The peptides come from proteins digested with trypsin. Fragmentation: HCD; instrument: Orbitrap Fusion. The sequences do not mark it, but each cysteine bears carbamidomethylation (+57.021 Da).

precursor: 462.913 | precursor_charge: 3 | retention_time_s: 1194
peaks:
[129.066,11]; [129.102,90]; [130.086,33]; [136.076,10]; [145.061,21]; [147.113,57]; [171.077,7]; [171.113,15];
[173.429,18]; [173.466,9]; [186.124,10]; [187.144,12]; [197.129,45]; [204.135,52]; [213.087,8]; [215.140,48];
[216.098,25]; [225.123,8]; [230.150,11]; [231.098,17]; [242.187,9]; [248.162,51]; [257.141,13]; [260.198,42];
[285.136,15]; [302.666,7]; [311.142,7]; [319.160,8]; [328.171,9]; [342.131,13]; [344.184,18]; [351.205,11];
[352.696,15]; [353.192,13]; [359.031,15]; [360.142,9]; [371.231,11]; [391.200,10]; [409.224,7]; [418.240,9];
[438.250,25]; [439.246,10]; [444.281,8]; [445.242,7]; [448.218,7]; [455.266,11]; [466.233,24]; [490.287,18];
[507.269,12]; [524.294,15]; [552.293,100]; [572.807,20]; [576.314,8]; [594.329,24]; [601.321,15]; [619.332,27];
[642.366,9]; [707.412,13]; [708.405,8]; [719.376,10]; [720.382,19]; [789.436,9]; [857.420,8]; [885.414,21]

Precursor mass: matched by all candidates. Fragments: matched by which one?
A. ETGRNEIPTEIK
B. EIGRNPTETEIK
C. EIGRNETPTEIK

Choice B (EIGRNPTETEIK). Number of matched b and y ions: 4 for A, 8 for B and 6 for C.

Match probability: 99%
Identified fragments: 129.102: y1-18, 130.086: y1-17, 147.113: y1, 215.140: a2, 225.123: b2-18, 242.187: y2-18, 260.198: y2, 342.131: internal ETE-18, 344.184: internal TEI, 360.142: internal ETE, 371.231: y3-18, 409.224: y7(2+), 438.250: b4-18, 466.233: y8(2+), 490.287: y4, 552.293: b5-18, 572.807: y10(2+), 601.321: y5-18, 619.332: y5, 720.382: y6